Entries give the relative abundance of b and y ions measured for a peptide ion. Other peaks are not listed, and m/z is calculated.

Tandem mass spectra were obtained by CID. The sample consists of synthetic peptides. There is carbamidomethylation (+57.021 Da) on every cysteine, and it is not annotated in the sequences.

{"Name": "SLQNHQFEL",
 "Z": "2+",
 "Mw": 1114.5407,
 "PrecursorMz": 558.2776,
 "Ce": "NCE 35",
 "mz_array": [201.123, 261.145, 329.182, 408.213, 428.209, 443.225, 458.220, 492.730, 514.762, 536.271, 580.284, 673.330, 708.342, 787.373, 855.411, 915.432, 984.453],
 "intensity_array": [5, 5, 1, 2, 9, 1, 16, 100, 1, 3, 4, 2, 7, 7, 34, 9, 18],
 "annotation": ["b2+", "y2+", "b3+", "y3+", "b7++", "b4+", "y7++", "b8++", "y8++", "y4+", "b5+", "y5+", "b6+", "y6+", "b7+", "y7+", "b8+"]}

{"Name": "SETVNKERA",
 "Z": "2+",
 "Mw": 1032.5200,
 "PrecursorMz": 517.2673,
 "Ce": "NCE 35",
 "mz_array": [217.082, 246.156, 309.172, 318.130, 358.706, 375.199, 409.230, 417.198, 472.743, 473.751, 503.294, 617.337, 716.405, 788.378, 817.453],
 "intensity_array": [20, 9, 4, 16, 7, 12, 100, 2, 49, 9, 20, 43, 18, 4, 36],
 "annotation": ["b2+", "y2+", "y5++", "b3+", "y6++", "y3+", "y7++", "b4+", "b8++", "y8++", "y4+", "y5+", "y6+", "b7+", "y7+"]}

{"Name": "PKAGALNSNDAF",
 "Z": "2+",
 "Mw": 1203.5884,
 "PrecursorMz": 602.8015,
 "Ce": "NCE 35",
 "mz_array": [226.155, 237.123, 297.192, 352.150, 354.214, 370.208, 425.251, 427.230, 466.193, 484.743, 520.262, 538.335, 553.225, 554.275, 652.378, 667.268, 739.410, 780.352, 851.389, 853.453, 908.411, 968.480, 979.448, 1039.517, 1107.543],
 "intensity_array": [10, 8, 4, 2, 2, 3, 12, 8, 4, 100, 32, 30, 6, 6, 23, 9, 9, 9, 2, 12, 4, 23, 12, 21, 3],
 "annotation": ["b2+", "y2+", "b3+", "y3+", "b4+", "b8++", "b5+", "b9++", "y4+", "b10++", "b11++", "b6+", "y5+", "y11++", "b7+", "y6+", "b8+", "y7+", "y8+", "b9+", "y9+", "b10+", "y10+", "b11+", "y11+"]}

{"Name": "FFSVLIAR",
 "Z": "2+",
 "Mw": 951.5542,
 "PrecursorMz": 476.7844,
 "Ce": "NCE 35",
 "mz_array": [175.119, 246.156, 295.144, 329.716, 359.240, 382.176, 403.250, 472.324, 571.393, 594.329, 658.425, 707.413, 778.450, 805.493],
 "intensity_array": [3, 5, 40, 1, 18, 9, 3, 14, 10, 18, 100, 5, 2, 6],
 "annotation": ["y1+", "y2+", "b2+", "y6++", "y3+", "b3+", "y7++", "y4+", "y5+", "b5+", "y6+", "b6+", "b7+", "y7+"]}

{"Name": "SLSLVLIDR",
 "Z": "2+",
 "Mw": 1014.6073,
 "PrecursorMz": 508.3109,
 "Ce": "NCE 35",
 "mz_array": [175.119, 201.123, 288.155, 290.146, 308.195, 364.737, 401.239, 403.230, 408.253, 464.795, 500.308, 516.314, 613.392, 615.382, 726.476, 728.466, 815.499, 841.503],
 "intensity_array": [8, 31, 8, 27, 2, 2, 13, 60, 10, 25, 54, 87, 38, 48, 17, 15, 100, 4],
 "annotation": ["y1+", "b2+", "b3+", "y2+", "y5++", "y6++", "b4+", "y3+", "y7++", "y8++", "b5+", "y4+", "b6+", "y5+", "b7+", "y6+", "y7+", "b8+"]}

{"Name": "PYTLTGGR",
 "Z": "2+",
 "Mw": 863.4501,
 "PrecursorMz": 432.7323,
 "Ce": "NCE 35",
 "mz_array": [261.123, 289.162, 362.171, 390.210, 475.255, 503.294, 576.303, 604.341, 767.405],
 "intensity_array": [34, 11, 15, 22, 5, 22, 4, 100, 12],
 "annotation": ["b2+", "y3+", "b3+", "y4+", "b4+", "y5+", "b5+", "y6+", "y7+"]}

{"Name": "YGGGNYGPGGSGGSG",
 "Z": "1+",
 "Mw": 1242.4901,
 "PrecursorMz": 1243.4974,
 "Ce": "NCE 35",
 "mz_array": [575.242, 612.241, 632.263, 669.263, 766.315, 795.327, 823.337, 880.358, 909.370, 966.391, 967.390, 1023.413, 1024.412, 1080.434, 1081.433, 1168.465],
 "intensity_array": [79, 1, 100, 1, 1, 41, 3, 7, 10, 9, 17, 22, 9, 7, 13, 23],
 "annotation": ["y8+", "b6+", "y9+", "b7+", "b8+", "y10+", "b9+", "b10+", "y11+", "y12+", "b11+", "y13+", "b12+", "y14+", "b13+", "b14+"]}